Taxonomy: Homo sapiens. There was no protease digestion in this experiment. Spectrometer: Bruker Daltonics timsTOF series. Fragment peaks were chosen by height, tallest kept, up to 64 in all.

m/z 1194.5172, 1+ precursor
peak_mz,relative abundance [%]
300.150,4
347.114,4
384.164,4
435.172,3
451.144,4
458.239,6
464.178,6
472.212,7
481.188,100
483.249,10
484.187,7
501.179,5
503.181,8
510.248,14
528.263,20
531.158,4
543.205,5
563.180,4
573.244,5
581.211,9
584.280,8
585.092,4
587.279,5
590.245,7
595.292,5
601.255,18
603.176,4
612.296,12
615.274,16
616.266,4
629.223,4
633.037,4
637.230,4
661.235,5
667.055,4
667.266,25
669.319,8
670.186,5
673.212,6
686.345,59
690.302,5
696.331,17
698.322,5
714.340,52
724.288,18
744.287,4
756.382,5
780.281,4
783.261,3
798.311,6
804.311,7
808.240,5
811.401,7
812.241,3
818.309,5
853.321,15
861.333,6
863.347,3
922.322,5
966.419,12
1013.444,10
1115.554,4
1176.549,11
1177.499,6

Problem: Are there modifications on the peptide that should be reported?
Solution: No, none to report.

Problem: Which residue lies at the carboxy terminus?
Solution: Tyrosine, written Y.

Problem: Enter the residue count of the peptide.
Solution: 10 residues in total.

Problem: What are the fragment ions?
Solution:
481.188 → y4
667.266 → y5
724.288 → y6
853.321 → y7
966.419 → y8
528.263 → b5
714.340 → b6
811.401 → b7
1013.444 → b9
510.248 → b5-H2O
696.331 → b6-H2O
686.345 → a6
1177.499 → precursor-NH3
300.150 → LEG internal

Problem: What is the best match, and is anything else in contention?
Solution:
  EVLEGWPDSY, high, 99%

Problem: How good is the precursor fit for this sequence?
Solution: Calc. m/z 1194.5313, error -11.8 ppm.

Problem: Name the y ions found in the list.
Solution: y4, y5, y6, y7 and y8.

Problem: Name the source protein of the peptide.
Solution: Toll-like receptor 1 (TLR1, Q15399), residues 545 to 554; it is shared, with other genes numbering 1.

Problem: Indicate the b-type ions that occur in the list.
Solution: b5, b6, b7 and b9.